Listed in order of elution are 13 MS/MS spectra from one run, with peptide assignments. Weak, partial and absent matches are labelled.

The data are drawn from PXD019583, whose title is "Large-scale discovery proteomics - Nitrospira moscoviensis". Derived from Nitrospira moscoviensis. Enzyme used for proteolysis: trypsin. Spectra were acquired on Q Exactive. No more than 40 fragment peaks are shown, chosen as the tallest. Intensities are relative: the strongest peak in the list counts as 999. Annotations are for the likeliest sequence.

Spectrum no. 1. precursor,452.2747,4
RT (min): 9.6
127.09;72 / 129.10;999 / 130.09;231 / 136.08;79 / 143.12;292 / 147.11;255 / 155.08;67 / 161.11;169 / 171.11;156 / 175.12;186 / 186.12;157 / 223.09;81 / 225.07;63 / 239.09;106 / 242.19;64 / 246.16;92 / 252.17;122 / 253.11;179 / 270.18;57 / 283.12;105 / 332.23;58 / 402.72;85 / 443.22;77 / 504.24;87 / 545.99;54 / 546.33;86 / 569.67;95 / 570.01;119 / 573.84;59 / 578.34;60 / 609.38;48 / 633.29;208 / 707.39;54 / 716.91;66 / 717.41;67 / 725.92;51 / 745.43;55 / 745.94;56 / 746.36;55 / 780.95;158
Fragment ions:
129.10  y1-H2O
130.09  y1-NH3
143.12  a2
147.11  y1
171.11  b2
242.19  a3
252.17  b3-H2O
270.18  b3
332.23  y3
545.99  y15+++
546.33  y15+++ iso1
569.67  y16+++
570.01  y16+++ iso1
573.84  b11++
Possible peptides:
  VAVAREPVRPAVTQGKK (prob. 0.80)

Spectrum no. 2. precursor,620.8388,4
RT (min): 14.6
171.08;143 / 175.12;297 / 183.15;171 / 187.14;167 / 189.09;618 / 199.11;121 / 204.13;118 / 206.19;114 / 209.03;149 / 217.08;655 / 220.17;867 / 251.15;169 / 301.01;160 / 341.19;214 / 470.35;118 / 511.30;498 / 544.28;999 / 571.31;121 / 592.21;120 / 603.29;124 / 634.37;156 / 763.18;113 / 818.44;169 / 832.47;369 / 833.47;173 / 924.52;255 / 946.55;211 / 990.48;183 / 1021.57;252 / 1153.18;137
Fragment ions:
189.09  a2
204.13  y2
217.08  b2
341.19  y3
511.30  y10++
818.44  b15-H2O++
833.47  y16-NH3++
924.52  y9
1021.57  y10
Possible peptides:
  SEEPIELRTVHPAPPASTKVHGK (prob. 0.60)

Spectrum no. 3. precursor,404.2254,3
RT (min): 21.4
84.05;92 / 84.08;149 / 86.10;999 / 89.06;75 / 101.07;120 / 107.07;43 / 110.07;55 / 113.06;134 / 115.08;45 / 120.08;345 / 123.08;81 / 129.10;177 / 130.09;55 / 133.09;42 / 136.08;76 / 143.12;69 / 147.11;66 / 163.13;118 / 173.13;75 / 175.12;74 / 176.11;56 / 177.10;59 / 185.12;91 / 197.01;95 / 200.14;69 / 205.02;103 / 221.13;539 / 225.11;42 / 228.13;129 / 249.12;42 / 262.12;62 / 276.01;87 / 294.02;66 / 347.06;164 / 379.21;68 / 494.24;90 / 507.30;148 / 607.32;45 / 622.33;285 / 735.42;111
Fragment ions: nothing assigned
Possible peptides: unidentified

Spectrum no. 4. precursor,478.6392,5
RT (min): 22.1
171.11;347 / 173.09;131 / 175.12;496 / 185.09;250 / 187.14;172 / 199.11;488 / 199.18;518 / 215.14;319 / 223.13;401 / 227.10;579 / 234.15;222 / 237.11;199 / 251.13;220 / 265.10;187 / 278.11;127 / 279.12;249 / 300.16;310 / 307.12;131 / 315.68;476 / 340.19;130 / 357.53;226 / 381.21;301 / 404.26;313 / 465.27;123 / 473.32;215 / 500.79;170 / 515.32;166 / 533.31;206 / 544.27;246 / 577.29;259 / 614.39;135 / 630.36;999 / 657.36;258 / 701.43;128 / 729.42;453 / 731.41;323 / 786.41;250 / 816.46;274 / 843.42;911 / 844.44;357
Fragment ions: nothing assigned
Possible peptides: none found
Some peaks fit a peptide that may have been co-isolated: LGELYFSK [z=2] - b2 171.11, y2 234.15, b3 300.16, y3 381.21, y4 544.27, y5 657.36, y6 786.41, y7 843.42

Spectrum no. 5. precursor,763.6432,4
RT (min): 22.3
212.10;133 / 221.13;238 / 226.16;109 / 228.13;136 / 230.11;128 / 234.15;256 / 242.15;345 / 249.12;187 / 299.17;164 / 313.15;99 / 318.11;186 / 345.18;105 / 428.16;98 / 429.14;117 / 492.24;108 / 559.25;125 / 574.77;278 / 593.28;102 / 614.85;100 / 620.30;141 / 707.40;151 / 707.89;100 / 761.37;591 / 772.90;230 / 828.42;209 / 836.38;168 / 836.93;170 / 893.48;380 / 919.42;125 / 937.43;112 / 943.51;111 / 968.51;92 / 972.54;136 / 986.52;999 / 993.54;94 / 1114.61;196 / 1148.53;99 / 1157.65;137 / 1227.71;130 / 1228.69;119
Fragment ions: nothing assigned
Possible peptides: unidentified

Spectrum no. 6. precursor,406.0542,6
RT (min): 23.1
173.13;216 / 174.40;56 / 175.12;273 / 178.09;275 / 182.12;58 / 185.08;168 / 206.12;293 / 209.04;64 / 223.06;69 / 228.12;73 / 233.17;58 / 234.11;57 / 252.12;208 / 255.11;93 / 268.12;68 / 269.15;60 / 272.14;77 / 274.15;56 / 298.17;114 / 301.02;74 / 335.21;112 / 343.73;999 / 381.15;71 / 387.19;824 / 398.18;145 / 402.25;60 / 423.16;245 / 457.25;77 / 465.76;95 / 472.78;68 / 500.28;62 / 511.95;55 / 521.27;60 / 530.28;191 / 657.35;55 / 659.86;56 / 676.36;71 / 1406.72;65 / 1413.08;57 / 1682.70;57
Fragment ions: nothing assigned
Possible peptides: none found

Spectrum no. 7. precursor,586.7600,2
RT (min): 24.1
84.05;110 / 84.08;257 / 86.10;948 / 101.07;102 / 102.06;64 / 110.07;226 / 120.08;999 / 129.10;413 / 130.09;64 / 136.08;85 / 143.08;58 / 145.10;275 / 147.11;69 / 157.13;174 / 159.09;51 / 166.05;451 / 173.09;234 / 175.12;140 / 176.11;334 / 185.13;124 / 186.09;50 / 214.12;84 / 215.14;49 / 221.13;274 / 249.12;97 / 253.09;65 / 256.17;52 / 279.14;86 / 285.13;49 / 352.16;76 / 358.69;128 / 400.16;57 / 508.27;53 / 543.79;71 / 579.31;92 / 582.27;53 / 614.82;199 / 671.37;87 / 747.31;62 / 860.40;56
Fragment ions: nothing assigned
Possible peptides: none found

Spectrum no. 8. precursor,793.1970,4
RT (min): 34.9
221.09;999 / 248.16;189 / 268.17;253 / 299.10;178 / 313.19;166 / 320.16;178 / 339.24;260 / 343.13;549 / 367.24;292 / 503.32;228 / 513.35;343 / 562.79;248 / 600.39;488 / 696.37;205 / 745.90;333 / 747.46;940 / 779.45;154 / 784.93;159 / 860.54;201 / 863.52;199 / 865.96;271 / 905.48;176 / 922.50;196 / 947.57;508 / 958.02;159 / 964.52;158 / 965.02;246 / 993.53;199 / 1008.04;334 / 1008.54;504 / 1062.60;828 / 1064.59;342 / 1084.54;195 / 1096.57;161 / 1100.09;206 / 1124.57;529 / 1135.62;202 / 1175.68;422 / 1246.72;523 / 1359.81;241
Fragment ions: nothing assigned
Possible peptides: unidentified

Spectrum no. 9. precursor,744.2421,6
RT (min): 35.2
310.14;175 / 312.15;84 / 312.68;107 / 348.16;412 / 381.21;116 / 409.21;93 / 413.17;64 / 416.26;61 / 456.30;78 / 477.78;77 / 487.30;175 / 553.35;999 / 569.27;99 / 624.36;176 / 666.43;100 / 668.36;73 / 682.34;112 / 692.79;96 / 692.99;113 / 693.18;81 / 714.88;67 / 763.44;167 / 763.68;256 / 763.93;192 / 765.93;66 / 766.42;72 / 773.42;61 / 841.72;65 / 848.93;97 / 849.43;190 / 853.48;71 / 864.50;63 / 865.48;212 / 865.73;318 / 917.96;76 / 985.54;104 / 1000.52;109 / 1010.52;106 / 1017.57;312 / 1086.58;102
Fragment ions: nothing assigned
Possible peptides: none found

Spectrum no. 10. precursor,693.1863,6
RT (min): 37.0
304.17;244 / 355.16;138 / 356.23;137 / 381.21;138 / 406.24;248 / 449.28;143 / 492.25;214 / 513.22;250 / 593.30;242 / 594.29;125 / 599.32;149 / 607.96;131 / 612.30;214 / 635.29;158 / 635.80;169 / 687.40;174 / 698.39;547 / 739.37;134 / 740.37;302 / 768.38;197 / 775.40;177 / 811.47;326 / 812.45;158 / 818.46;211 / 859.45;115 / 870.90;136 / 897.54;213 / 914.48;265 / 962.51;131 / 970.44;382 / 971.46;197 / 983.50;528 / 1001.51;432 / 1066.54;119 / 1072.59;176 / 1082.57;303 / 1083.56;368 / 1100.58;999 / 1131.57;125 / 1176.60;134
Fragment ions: nothing assigned
Possible peptides: unassigned

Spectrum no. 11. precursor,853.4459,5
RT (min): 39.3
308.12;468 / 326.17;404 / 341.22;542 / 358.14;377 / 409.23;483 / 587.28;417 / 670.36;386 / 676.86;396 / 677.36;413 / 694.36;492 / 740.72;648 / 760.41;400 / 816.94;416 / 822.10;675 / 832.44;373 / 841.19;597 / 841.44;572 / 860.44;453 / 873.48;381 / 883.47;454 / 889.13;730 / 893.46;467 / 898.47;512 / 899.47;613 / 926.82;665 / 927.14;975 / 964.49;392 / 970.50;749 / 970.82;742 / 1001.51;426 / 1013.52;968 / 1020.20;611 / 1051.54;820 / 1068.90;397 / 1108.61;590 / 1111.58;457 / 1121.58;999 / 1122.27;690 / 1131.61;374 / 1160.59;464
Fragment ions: nothing assigned
Possible peptides: unidentified

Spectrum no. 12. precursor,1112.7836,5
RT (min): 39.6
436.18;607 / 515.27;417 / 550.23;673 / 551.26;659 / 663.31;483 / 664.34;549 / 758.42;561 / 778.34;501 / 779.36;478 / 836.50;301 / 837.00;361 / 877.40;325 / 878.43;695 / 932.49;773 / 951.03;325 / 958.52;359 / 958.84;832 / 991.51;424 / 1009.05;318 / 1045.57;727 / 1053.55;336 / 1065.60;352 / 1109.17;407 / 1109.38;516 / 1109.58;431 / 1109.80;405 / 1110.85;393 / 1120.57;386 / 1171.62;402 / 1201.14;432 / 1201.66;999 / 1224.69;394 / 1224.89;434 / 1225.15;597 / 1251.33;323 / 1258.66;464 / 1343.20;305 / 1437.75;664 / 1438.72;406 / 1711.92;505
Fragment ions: nothing assigned
Possible peptides: unknown

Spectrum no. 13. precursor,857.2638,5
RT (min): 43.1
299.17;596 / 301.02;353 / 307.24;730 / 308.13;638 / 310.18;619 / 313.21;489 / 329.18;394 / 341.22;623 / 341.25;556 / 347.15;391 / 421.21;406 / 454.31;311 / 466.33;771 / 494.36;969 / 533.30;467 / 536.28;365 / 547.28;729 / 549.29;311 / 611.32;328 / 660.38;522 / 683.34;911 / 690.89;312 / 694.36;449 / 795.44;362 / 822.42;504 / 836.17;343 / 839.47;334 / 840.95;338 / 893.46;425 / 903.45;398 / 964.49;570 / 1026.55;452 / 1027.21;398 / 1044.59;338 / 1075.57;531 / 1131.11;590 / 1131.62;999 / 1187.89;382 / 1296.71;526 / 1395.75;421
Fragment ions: nothing assigned
Possible peptides: no reliable match